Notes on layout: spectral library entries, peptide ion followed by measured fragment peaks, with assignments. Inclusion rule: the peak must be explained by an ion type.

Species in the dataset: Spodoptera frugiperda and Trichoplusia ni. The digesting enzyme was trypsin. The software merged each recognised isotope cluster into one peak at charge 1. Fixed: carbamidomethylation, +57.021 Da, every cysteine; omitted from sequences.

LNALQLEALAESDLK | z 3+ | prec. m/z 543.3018
BEGIN PEAKS
mz:129.102 ab:5 y(1)-H2O
mz:147.113 ab:14 y(1)
mz:228.135 ab:14 b(2)
mz:260.198 ab:30 y(2)
mz:299.171 ab:28 b(3)
mz:313.190 ab:8 int(ALQ)
mz:412.255 ab:8 b(4)
mz:462.257 ab:12 y(4)
mz:540.315 ab:11 b(5)
mz:591.299 ab:44 y(5)
mz:662.337 ab:100 y(6)
mz:775.425 ab:48 y(7)
mz:853.478 ab:14 b(8)
END PEAKS
Chance of being right: 0.99

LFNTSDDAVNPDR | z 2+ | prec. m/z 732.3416
BEGIN PEAKS
mz:120.081 ab:36 immonium F
mz:175.119 ab:18 y(1)
mz:216.097 ab:12 int(NT)
mz:233.165 ab:62 a(2)
mz:261.161 ab:14 b(2)
mz:262.121 ab:14 int(FN)
mz:387.201 ab:37 y(3)
mz:501.245 ab:21 y(4)
mz:600.310 ab:14 y(5)
mz:671.346 ab:20 y(6)
mz:786.378 ab:38 y(7)
mz:901.393 ab:37 y(8)
mz:988.429 ab:91 y(9)
mz:1089.477 ab:19 y(10)
mz:1186.511 ab:14 y(11)-NH3
mz:1203.519 ab:100 y(11)
END PEAKS
Chance of being right: 0.99

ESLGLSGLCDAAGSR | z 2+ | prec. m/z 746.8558
BEGIN PEAKS
mz:143.118 ab:3 int(LG-CO)
mz:171.114 ab:4 int(LG)
mz:175.120 ab:2 y(1)
mz:199.072 ab:8 b(2)-H2O
mz:217.082 ab:4 b(2)
mz:258.145 ab:4 int(SLG)
mz:312.157 ab:4 b(3)-H2O
mz:369.177 ab:10 b(4)-H2O
mz:461.249 ab:11 y(5)
mz:576.275 ab:4 y(6)
mz:736.303 ab:24 y(7)
mz:906.412 ab:51 y(9)
mz:993.441 ab:100 y(10)
mz:1106.524 ab:9 y(11)
mz:1163.541 ab:26 y(12)
END PEAKS
Chance of being right: 0.99

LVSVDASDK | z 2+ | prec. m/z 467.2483
BEGIN PEAKS
mz:129.102 ab:4 y(1)-H2O
mz:147.113 ab:4 y(1)
mz:159.113 ab:7 int(VS-CO)
mz:185.165 ab:63 a(2)
mz:187.072 ab:2 int(DA)
mz:187.108 ab:3 int(VS)
mz:213.160 ab:15 b(2)
mz:244.130 ab:2 y(2)-H2O
mz:262.142 ab:4 y(2)
mz:300.195 ab:2 b(3)
mz:302.135 ab:8 int(SVD)
mz:349.173 ab:11 y(3)
mz:373.172 ab:3 int(SVDA)
mz:420.208 ab:14 y(4)
mz:535.237 ab:17 y(5)
mz:634.298 ab:4 y(6)
mz:703.328 ab:3 y(7)-H2O
mz:721.337 ab:100 y(7)
mz:820.406 ab:17 y(8)
END PEAKS
Chance of being right: 0.99

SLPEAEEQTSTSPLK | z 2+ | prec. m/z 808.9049
BEGIN PEAKS
mz:147.113 ab:12 y(1)
mz:173.128 ab:33 a(2)
mz:298.140 ab:34 int(PEA)
mz:357.250 ab:33 y(3)
mz:632.358 ab:10 y(6)
mz:733.412 ab:15 y(7)
mz:765.402 ab:11 y(14)(2+)
mz:861.464 ab:12 y(8)
mz:990.522 ab:11 y(9)
mz:1119.550 ab:26 y(10)
mz:1190.595 ab:54 y(11)
mz:1319.616 ab:14 y(12)
mz:1416.684 ab:100 y(13)
END PEAKS
Chance of being right: 0.99

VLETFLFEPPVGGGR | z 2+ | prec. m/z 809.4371
BEGIN PEAKS
mz:120.080 ab:7 immonium F
mz:175.119 ab:6 y(1)
mz:185.165 ab:21 a(2)
mz:213.160 ab:10 b(2)
mz:261.160 ab:6 int(FL)
mz:639.359 ab:100 y(7)
mz:768.404 ab:26 y(8)
mz:915.464 ab:51 y(9)
mz:1028.549 ab:32 y(10)
mz:1175.623 ab:9 y(11)
mz:1276.665 ab:7 y(12)
END PEAKS
Chance of being right: 0.99